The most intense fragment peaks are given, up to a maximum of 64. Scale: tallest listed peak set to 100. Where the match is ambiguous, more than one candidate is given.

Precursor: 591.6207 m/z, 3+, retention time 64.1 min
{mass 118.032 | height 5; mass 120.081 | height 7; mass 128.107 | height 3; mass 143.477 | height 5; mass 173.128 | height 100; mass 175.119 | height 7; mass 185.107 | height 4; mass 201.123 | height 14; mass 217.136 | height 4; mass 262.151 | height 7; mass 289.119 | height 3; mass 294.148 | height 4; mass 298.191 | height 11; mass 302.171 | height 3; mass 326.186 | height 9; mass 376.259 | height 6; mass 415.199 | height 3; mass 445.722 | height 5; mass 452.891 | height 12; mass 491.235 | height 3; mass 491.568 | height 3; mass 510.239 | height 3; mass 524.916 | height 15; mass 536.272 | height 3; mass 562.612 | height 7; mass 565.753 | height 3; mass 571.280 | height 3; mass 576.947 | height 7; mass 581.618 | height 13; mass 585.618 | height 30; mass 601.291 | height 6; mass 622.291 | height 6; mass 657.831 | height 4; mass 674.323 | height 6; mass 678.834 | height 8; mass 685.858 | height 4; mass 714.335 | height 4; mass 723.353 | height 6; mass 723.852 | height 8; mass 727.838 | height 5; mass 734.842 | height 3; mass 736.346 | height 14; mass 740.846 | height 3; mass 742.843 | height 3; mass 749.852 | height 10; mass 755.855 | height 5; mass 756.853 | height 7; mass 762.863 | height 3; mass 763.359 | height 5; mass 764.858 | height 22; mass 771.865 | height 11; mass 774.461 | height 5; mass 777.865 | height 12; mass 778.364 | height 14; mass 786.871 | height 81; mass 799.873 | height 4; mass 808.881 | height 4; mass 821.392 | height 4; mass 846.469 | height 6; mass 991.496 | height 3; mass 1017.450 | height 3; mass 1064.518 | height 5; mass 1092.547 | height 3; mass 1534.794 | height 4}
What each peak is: none made
Assignment: not identified
Precursor neutral mass: 1771.840 Da

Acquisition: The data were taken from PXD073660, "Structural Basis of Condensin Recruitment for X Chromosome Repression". Species sampled: Caenorhabditis elegans. Sample conditions: treatment: BS3 cross-linking; dose: 0.5 mM BS3; extract: in-gel trypsin digest of cross-linked bands. The sample was digested using trypsin. Source instrument: Orbitrap Ascend.